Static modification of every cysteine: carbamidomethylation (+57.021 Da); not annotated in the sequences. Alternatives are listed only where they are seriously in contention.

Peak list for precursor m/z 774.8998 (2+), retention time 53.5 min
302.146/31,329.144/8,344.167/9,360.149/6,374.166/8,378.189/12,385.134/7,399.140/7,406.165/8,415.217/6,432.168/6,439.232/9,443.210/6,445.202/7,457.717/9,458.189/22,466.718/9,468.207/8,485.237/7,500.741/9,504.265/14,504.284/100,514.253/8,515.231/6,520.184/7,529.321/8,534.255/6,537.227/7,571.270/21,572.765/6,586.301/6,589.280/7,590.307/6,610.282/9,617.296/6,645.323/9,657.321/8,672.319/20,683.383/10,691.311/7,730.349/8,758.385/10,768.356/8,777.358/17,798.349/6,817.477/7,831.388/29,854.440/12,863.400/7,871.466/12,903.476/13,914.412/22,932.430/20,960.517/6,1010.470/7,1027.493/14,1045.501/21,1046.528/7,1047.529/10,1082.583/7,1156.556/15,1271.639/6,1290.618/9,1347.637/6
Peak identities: {"504.284": "y5", "903.476": "y9", "960.517": "y10", "589.280": "b6", "831.388": "b9", "932.430": "b10", "1045.501": "b11", "458.189": "b5-H2O", "571.270": "b6-H2O", "914.412": "b10-H2O", "1027.493": "b11-H2O", "1271.639": "b13-H2O"}
Proposed peptides:
* TSSEALGNATLPFGLA, 90%
Matched intensity: 38% | Cleavages seen: 5 of 15 | Taxon: Caulobacter vibrioides | Precursor neutral mass: 1547.785 Da

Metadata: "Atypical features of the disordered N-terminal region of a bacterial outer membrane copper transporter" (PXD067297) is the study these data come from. The sample was taken from Caulobacter vibrioides NA1000. Sample details: strain: NA1000; medium: PYE. The proteins underwent trypsin digestion. The instrument used was timsTOF Pro.